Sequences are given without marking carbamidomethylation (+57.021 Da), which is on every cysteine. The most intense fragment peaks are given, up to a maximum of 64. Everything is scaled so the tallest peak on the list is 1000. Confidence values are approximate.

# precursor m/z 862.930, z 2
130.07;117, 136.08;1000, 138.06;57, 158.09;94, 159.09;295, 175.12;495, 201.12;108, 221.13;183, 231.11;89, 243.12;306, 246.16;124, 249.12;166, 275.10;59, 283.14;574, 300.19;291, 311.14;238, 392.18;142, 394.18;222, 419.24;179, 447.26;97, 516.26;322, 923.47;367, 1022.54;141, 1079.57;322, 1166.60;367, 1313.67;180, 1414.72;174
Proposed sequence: YFTFSGVCQYLLAR
Conf.: confident
Next best: none found
PTMs: only the fixed ones
Molecular formula: C81H117N19O21S
Share of listed intensity explained: 71%
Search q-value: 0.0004
Source protein: von Willebrand factor (VWF, A0A9L0R734)
Taxon: Equus caballus
Precursor neutral mass: 1723.845 Da
Residues the ladder does not order: Y1-F2, C8-L12
Ion assignments: 175.12 [y1+] | 246.16 [y2+] | 923.47 [y7+] | 1022.54 [y8+] | 1079.57 [y9+] | 1166.60 [y10+] | 1313.67 [y11+] | 1414.72 [y12+] | 311.14 [b2+] | 158.09 [y1-NH3+] | 394.18 [b3-H2O+] | 283.14 [a2+] | 221.13 [int FT-CO] | 231.11 [int FT-H2O] | 249.12 [int FT] | 136.08 [Y immonium]

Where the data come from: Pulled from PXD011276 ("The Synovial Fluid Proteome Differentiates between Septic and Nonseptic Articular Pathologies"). The sample originates from Equus caballus. Sample details: material: synovial fluid; health: osteoarthritis; extract: ProteoMiner low-abundance protein enrichment, on-bead tryptic digest. Protease used: trypsin. Measured on Q Exactive.